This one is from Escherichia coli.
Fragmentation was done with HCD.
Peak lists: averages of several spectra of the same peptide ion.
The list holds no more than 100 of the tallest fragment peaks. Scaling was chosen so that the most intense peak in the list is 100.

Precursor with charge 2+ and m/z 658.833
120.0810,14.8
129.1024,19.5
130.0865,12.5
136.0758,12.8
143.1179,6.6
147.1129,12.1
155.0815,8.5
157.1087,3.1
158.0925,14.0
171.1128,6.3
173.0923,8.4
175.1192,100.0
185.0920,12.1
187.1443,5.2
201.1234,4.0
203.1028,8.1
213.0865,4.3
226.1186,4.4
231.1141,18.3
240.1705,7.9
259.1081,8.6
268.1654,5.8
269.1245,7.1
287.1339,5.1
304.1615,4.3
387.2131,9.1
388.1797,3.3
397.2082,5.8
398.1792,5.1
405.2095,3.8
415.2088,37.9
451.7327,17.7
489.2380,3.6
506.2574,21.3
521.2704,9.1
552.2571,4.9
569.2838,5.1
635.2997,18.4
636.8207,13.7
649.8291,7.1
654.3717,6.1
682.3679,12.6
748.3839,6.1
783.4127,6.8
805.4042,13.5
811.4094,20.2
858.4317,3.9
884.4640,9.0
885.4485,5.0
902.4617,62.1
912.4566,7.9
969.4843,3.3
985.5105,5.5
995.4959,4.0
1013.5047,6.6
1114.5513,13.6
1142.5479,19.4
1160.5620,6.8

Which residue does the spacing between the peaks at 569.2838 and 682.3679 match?
The two peaks differ by 113.0841; this matches leucine or isoleucine (L/I), residue mass 113.0841.

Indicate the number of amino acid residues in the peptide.
Its length is 11 residues.

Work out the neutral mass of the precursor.
The calculation (m/z − 1.00728) × 2 returns 1315.651 Da.

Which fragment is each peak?
175.1192	y1
902.4617	y8
415.2088	b3
506.2574	y4
811.4094	b7
1142.5479	b10
635.2997	y5
231.1141	a2
451.7327	y8 2+
120.0810	Imm-F
158.0925	y1-NH3
1114.5513	a10
805.4042	y7
682.3679	b6
185.0920	int TT-H2O
521.2704	y9-NH3 2+
387.2131	a3
884.4640	a8
259.1081	b2
155.0815	int PG
203.1028	int TT
912.4566	b8
649.8291	p-H2O 2+
783.4127	a7
1013.5047	b9
143.1179	int GI-CO
171.1128	int GI
748.3839	y6
654.3717	a6
397.2082	int PGIE
268.1654	int PGI
985.5105	a9
287.1339	y2-NH3
569.2838	b5
398.1792	b3-NH3
552.2571	b5-NH3
304.1615	y2
995.4959	b9-H2O
405.2095	y3
388.1797	y3-NH3
157.1087	y1-H2O

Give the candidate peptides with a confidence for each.
E(-18.01)FRPGIETTER
Certainty: near certain, 99%